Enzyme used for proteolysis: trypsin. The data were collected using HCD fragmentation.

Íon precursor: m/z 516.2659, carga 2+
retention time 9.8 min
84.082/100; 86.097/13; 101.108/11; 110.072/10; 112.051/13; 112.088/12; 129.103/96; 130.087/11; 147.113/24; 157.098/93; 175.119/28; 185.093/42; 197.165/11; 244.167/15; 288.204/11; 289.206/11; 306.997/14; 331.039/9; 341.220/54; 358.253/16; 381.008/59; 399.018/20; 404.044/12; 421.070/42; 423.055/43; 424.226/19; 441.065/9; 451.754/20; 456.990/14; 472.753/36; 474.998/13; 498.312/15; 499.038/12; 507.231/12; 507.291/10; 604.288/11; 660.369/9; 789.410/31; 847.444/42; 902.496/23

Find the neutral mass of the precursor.
The neutral mass is 1030.517 Da, from (m/z − 1.00728) × 2.

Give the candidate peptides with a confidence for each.
SPPNASHPPK (confident, 99%)

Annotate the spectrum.
- 84.082: immonium K-NH3
- 101.108: immonium K
- 110.072: immonium H
- 129.103: y1-H2O
- 130.087: y1-NH3
- 147.113: y1
- 157.098: a2
- 185.093: b2
- 244.167: y2
- 341.220: y3
- 424.226: y8^2
- 472.753: y9^2
- 507.231: int(PNASH)
- 604.288: int(PPNASH)
- 847.444: y8

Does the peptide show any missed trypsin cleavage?
Zero missed sites.

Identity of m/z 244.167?
m/z 244.167: y2, the last 2 residues (PK), charge 1+.